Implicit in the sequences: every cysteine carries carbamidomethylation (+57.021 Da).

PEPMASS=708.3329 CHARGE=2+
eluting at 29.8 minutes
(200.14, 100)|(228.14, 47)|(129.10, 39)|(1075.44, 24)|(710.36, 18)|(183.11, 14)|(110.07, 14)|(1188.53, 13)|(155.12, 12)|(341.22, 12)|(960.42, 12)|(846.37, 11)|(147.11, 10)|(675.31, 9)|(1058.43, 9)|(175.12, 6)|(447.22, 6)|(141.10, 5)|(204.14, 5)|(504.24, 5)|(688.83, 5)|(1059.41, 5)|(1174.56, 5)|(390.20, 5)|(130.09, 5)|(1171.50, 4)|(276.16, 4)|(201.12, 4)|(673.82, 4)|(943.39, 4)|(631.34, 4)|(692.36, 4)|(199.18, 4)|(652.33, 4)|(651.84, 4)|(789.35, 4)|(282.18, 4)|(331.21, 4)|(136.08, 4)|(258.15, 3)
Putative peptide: NLIDNGNGNNNEK, 0.99
PTMs: none; Precursor mass error: +5.3 ppm; Intensity explained: 70%; Protein's organism: Candida albicans; Observed mass: 1414.651 Da
Explained peaks: y1 = 147.11, y2 = 276.16, y3 = 390.20, y4 = 504.24, y6 = 675.31, y7 = 789.35, y8 = 846.37, y9 = 960.42, y10 = 1075.44, y11 = 1188.53, b2 = 228.14, b3 = 341.22, y1-H2O = 129.10, y1-NH3 = 130.09, y2-H2O = 258.15, y9-NH3 = 943.39, y10-NH3 = 1058.43, y11-NH3 = 1171.50, a2 = 200.14

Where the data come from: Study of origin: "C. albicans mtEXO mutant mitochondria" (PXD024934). Organism of origin: Candida albicans. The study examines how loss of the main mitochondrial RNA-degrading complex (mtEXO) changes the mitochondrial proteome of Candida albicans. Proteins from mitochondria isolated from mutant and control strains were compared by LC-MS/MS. Conditions of this sample: material: isolated mitochondria; extract: FASP trypsin digest. Proteins were proteolysed with trypsin. These are HCD spectra acquired on LTQ Orbitrap Elite.